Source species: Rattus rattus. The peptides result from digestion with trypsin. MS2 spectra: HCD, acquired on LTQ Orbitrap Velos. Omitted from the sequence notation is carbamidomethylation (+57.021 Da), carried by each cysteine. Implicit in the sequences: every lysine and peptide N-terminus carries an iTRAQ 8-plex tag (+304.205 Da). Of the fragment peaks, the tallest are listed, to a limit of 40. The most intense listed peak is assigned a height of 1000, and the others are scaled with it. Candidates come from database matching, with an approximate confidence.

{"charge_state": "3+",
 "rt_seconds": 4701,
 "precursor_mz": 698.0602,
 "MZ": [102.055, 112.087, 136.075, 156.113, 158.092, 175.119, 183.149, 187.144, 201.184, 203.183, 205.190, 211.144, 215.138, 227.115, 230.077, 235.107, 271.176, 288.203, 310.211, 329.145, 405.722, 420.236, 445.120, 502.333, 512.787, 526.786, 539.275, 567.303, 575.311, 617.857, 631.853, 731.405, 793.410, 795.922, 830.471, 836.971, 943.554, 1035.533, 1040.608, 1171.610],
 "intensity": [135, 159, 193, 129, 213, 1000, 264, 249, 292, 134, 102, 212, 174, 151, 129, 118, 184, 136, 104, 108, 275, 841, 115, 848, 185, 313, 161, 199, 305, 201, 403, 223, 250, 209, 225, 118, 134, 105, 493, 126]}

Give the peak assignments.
[(175.119, "y1 +R"), (288.203, "y2 +L"), (502.333, "y4 +LT"), (731.405, "y6 +ND"), (830.471, "y7 +V"), (943.554, "y8 +L"), (1040.608, "y9 +P"), (836.971, "y14++"), (420.236, "b1 +D"), (567.303, "b2 +F"), (405.722, "b4++ +SR"), (526.786, "b6++ +LE"), (575.311, "b7++ +P"), (631.853, "b8++ +L"), (795.922, "b11++ +VND"), (158.092, "y1-NH3"), (271.176, "y2-NH3"), (793.410, "b4-NH3"), (1035.533, "b6-NH3"), (183.149, "PL-CO internal"), (187.144, "LT-CO internal"), (211.144, "PL internal"), (215.138, "LT internal"), (230.077, "ND internal"), (235.107, "FS internal"), (310.211, "PLV internal"), (329.145, "VND internal"), (539.275, "PLVND internal"), (102.055, "E immonium"), (112.087, "R-NH3 immonium")]

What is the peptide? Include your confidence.
DFSRLEPLVNDLTLR (prob. 99%)

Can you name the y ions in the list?
y1, y2, y4, y6, y7, y8, y9 and y14.

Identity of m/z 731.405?
m/z 731.405 is y6: the last 6 residues (NDLTLR), charge 1+.

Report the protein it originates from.
Isoform 2 of Inhibitor of nuclear factor kappa-B kinase-interacting protein (Ikbip, Q5EAJ6-2, Rattus norvegicus), residues 287 to 301.